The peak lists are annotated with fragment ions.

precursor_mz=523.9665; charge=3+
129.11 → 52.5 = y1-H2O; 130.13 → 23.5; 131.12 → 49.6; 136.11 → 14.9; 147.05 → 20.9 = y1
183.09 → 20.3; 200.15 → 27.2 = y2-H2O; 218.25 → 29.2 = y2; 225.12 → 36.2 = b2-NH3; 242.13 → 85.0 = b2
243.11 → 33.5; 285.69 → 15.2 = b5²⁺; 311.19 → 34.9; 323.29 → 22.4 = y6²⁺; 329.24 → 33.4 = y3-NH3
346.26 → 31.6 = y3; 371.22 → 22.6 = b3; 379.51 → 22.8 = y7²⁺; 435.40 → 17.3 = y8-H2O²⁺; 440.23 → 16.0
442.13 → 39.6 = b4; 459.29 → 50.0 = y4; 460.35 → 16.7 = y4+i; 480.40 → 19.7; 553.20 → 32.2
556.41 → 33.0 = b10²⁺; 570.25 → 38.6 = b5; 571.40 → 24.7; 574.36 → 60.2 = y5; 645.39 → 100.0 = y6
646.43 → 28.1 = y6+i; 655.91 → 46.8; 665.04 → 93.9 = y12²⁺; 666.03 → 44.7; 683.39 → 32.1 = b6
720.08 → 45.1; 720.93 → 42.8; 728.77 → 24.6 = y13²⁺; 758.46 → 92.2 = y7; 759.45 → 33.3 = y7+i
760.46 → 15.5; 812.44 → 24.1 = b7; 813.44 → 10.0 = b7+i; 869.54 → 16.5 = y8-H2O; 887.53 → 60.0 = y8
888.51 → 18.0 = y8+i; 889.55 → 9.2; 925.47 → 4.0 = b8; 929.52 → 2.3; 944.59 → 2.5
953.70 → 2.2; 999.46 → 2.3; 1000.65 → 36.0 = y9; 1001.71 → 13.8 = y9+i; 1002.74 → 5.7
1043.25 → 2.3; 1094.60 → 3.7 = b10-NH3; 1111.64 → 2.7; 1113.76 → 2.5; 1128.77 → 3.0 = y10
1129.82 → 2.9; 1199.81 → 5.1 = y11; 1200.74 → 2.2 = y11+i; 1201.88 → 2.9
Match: LQEAQLELADIKAK
Match confidence: 99%
Modifications: none | Elemental formula: C69H120N18O23 | Precursor error: +0.2 ppm | Matched intensity: 71% | Bonds covered: 13 of 13 | Source protein: Protein phosphatase 1 regulatory subunit 12B (Ppp1r12b, Q8BG95) | Species: Mus musculus

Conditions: Species sampled: Mus musculus. The study maps proteins that bind the glutamate receptor delta-1 (GluD1) at developing synapses, to explain how it organises inhibitory synapses. GluD1 was immunoprecipitated from synaptic membrane fractions of postnatal day 15 mouse brains in three independent replicates, each compared with a control pull-down using total rabbit IgG. The protease used was trypsin. The spectra come from Orbitrap Fusion Lumos, and fragmentation was by HCD. Low-resolution MS/MS; allow 0.5 m/z on fragment masses.